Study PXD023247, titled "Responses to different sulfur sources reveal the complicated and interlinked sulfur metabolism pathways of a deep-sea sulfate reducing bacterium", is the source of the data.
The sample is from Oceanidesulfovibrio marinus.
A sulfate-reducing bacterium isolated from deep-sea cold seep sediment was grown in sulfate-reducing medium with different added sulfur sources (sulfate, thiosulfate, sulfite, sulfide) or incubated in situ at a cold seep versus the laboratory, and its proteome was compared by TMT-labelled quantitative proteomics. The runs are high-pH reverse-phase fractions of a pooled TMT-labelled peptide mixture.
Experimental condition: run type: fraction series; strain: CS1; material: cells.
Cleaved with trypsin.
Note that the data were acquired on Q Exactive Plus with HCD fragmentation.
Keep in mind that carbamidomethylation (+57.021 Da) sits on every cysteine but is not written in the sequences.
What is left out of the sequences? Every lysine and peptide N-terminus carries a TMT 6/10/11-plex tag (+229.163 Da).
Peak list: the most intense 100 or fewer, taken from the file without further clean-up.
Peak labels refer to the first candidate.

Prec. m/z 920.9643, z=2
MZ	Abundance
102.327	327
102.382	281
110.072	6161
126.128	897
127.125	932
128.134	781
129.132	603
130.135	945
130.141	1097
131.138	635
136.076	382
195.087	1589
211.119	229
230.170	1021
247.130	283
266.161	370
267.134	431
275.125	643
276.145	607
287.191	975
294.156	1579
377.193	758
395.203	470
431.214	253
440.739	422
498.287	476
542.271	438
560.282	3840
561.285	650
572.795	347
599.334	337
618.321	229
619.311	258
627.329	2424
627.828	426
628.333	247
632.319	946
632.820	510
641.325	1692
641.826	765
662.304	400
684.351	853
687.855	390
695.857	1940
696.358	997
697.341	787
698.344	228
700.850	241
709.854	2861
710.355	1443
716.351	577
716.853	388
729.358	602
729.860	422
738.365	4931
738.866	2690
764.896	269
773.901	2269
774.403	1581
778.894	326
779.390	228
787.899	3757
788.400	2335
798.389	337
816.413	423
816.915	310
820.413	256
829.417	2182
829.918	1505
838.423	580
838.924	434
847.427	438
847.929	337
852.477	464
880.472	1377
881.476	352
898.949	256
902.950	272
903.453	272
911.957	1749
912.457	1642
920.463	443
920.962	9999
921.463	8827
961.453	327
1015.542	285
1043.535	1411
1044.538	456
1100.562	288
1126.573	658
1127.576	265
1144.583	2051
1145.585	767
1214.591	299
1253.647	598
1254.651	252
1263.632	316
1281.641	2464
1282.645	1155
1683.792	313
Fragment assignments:
920.962 precursor²⁺
921.463 precursor²⁺ M+1
110.072 Imm-H
738.365 b12²⁺
560.282 y5
787.899 b13²⁺
709.854 b11²⁺
738.866 b12²⁺ M+1
1281.641 b10
627.329 b4
788.400 b13²⁺ M+1
829.417 b14-H2O²⁺
1144.583 b9
911.957 precursor-H2O²⁺
641.325 b10²⁺
912.457 precursor-H2O²⁺ M+1
195.087 int HG
294.156 int HGV
829.918 b14-H2O²⁺ M+1
710.355 b11²⁺ M+1
1043.535 b8
880.472 b7
1282.645 b10 M+1
130.141 reporter ion
230.170 tag ion
287.191 b1
632.319 b10-H2O²⁺
130.135 reporter ion
127.125 reporter ion
126.128 reporter ion
684.351 b5
697.341 y6
128.134 reporter ion
1145.585 b9 M+1
641.826 b10²⁺ M+1
1126.573 b9-H2O
561.285 y5 M+1
275.125 int HH
131.138 reporter ion
129.132 reporter ion
729.358 b12-H2O²⁺
1253.647 a10
838.423 b14²⁺
632.820 b10-H2O²⁺ M+1
498.287 b3
395.203 int HGVT
852.477 a7
1044.538 b8 M+1
542.271 y5-H2O
838.924 b14²⁺ M+1
267.134 y2
729.860 b12-H2O²⁺ M+1
136.076 Imm-Y
881.476 b7 M+1
599.334 a4
798.389 y7
961.453 y8
778.894 b13-H2O²⁺
1263.632 b10-H2O
1214.591 y11
1015.542 a8
247.130 int HH-CO
1127.576 b9-H2O M+1
431.214 int HHGV
1254.651 a10 M+1
628.333 b4 M+1
700.850 b11-H2O²⁺
779.390 b13-H2O²⁺ M+1
698.344 y6 M+1
Match: GPNEGPVYTHHGVTF (confidence 99%)
Modified residues: only the fixed ones
Formula: C81[13C]4H122N21[15N]O24
Precursor error: +1.8 ppm
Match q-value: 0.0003
Protein: Neelaredoxin (DQK91_14115, A0A6P1ZET7)
Observed mass: 1839.914 Da
Cleavage: one end was not made by the enzyme